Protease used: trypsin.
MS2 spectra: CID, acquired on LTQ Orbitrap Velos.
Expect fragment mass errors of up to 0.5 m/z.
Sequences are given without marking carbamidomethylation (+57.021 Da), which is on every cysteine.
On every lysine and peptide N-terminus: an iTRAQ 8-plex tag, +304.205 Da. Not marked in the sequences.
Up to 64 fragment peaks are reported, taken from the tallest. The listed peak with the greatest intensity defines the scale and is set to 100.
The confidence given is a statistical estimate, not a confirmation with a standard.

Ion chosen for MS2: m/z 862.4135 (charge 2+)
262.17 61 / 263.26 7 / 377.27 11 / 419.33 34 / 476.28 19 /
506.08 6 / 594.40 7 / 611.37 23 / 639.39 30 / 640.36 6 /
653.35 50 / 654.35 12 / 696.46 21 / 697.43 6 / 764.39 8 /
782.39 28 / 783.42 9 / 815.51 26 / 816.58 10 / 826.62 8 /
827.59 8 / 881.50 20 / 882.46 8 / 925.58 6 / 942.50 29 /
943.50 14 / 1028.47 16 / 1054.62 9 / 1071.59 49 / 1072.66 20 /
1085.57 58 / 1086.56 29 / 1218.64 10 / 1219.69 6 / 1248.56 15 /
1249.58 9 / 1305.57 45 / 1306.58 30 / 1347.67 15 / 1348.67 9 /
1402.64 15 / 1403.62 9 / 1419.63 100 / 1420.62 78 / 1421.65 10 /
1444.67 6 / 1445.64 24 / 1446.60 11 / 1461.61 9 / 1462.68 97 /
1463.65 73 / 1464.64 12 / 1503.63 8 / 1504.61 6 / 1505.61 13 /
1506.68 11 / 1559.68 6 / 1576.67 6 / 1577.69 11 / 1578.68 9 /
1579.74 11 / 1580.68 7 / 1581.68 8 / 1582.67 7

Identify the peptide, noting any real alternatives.
NGYGFVEFEDSR (99%)

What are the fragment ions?
b10 (1462.68) | b10 isotope (1463.65) | y2 (262.17) | y9 (1085.57) | y5 (653.35) | b7 (1071.59) | y11 (1305.57) | b1 (419.33) | b3 (639.39) | y11 isotope (1306.58) | b6 (942.50) | y9 isotope (1086.56) | y6 (782.39) | a5 (815.51) | b10-NH3 (1445.64) | a3 (611.37) | b4 (696.46) | b7 isotope (1072.66) | y7 (881.50) | b2 (476.28) | y8 (1028.47) | b9 (1347.67) | y10 (1248.56) | b6 isotope (943.50) | y5 isotope (654.35) | y3 (377.27) | b10-NH3 isotope (1446.60) | b8 (1218.64) | b9 isotope (1348.67) | y6 isotope (783.42) | b7-NH3 (1054.62) | y10 isotope (1249.58) | y7 isotope (882.46) | y6-H2O (764.39) | b10-H2O (1444.67) | b6-NH3 (925.58) | b4 isotope (697.43) | b3 isotope (640.36) | b8 isotope (1219.69)

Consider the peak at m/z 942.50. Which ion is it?
The ion b6 gives the peak at m/z 942.50; it corresponds to the first 6 residues (NGYGFV), charge 1+.

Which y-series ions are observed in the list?
y2, y3, y5, y6, y7, y8, y9, y10 and y11.

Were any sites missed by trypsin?
There are none.